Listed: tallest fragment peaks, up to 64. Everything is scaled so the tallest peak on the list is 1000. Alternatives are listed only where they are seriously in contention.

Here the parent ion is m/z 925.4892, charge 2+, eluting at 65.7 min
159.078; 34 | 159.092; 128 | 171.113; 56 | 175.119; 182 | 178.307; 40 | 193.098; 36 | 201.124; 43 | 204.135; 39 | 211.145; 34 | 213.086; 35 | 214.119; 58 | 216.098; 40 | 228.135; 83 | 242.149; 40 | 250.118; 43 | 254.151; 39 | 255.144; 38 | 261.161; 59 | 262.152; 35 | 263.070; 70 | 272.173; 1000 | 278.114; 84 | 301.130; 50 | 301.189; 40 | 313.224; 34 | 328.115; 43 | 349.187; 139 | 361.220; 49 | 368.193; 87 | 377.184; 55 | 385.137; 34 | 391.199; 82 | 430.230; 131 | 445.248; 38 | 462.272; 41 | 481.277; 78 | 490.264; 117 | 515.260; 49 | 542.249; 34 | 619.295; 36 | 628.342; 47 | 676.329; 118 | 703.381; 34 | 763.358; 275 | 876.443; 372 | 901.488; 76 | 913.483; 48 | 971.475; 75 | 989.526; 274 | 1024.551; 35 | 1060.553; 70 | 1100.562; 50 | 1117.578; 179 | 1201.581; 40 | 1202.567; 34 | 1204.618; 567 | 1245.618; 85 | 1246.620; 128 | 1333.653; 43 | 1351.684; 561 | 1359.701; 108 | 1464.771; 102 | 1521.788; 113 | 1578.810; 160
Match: GTIGGLFSQILSGEEVSR
ID confidence: confident
Theoretical neutral mass: 1848.9581 Da
Precursor mass error: +3.1 ppm
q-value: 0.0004
Measured neutral mass: 1848.964 Da
Stretches of unproven order: G1-T2, G13-E14
Matched peaks: 175.119 = y1; 262.152 = y2; 361.220 = y3; 490.264 = y4; 676.329 = y6; 763.358 = y7; 876.443 = y8; 989.526 = y9; 1117.578 = y10; 1204.618 = y11; 1351.684 = y12; 1464.771 = y13; 1521.788 = y14; 1578.810 = y15; 159.078 = b2; 1100.562 = y10-NH3; 254.151 = b3-H2O; 368.193 = b5-H2O; 481.277 = b6-H2O; 628.342 = b7-H2O; 171.113 = int IG; 201.124 = int LS; 216.098 = int SQ; 228.135 = int IGG; 242.149 = int QI; 261.161 = int LF
Apparently also in the isolation window: VGGYILGEFGNLIAGDPR [z=2] - 214.119 = b3; 272.173 = y2; 377.184 = b4; 515.260 = y5; 1245.618 = y12

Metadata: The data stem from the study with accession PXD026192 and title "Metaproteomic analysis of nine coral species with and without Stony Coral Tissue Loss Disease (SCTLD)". Experimental condition: organism: Pseudodiploria strigosa; material: coral nubbin (tissue with skeleton). Proteins were cut into peptides with trypsin. Data acquired on Orbitrap Fusion Lumos.